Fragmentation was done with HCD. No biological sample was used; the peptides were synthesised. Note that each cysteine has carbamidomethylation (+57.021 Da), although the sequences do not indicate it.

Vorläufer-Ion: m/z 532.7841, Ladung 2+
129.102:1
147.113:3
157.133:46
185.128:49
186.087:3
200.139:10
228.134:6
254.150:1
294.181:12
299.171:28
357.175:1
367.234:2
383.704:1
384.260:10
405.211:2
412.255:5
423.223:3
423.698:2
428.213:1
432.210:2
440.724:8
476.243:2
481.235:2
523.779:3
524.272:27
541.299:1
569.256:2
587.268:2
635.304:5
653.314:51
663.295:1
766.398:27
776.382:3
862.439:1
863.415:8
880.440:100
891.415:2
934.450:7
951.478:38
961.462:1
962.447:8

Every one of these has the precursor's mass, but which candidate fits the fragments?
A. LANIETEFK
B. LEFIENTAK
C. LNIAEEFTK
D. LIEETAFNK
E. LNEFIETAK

LANIETEFK, candidate A. Matched b and y ions by option: 15 for A, 3 for B, 8 for C, 3 for D and 5 for E.

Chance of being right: 99%
Peak assignments: 147.113 -> y1+, 294.181 -> y2+, 423.223 -> y3+, 524.272 -> y4+, 653.314 -> y5+, 766.398 -> y6+, 383.704 -> y6++, 880.440 -> y7+, 440.724 -> y7++, 951.478 -> y8+, 476.243 -> y8++, 185.128 -> b2+, 299.171 -> b3+, 412.255 -> b4+, 541.299 -> b5+, 129.102 -> y1-H2O+, 405.211 -> y3-H2O+, 635.304 -> y5-H2O+, 863.415 -> y7-NH3+, 432.210 -> y7-NH3++, 934.450 -> y8-NH3+, 157.133 -> a2+, 384.260 -> a4+, 523.779 -> prec-H2O++, 186.087 -> internal-AN, 200.139 -> internal-NI-CO, 228.134 -> internal-NI, 357.175 -> internal-NIE, 428.213 -> internal-ANIE